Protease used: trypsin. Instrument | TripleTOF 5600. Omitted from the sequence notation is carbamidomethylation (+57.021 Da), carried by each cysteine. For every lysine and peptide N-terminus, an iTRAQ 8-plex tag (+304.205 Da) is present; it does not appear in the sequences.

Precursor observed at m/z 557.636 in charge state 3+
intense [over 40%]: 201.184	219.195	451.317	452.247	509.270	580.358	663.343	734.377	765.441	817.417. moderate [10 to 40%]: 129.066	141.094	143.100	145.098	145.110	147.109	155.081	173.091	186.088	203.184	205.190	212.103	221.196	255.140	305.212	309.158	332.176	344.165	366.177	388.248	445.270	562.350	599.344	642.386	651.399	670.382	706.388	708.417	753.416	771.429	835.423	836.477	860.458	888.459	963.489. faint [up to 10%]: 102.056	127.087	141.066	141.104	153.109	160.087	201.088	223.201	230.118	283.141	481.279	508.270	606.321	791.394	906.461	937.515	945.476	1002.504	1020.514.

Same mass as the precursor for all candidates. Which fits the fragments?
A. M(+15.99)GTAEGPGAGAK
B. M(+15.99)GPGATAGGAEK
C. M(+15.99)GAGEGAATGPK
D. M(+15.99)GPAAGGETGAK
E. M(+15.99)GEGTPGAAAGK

B fits best.

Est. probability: 99%
Ions assigned:
102.056 → imm E
127.087 → int GP-28
129.066 → int GA
145.098 → int AT-28
155.081 → int GP
173.091 → int AT
186.088 → int AGG
201.088 → int AE
212.103 → int GPG
283.141 → int GPGA
305.212 → cleaved tag
445.270 → b2-64
451.317 → y1
452.247 → b1
481.279 → a2
509.270 → b2
562.350 → y2-18
580.358 → y2
599.344 → b4-64
606.321 → b3
651.399 → y3
663.343 → b4
670.382 → b5-64
706.388 → a5
708.417 → y4
734.377 → b5
765.441 → y5
771.429 → b6-64
817.417 → b6-18
835.423 → b6
836.477 → y6
888.459 → b7-18
906.461 → b7
937.515 → y7
945.476 → b8-18
963.489 → b8
1002.504 → b9-18
1020.514 → b9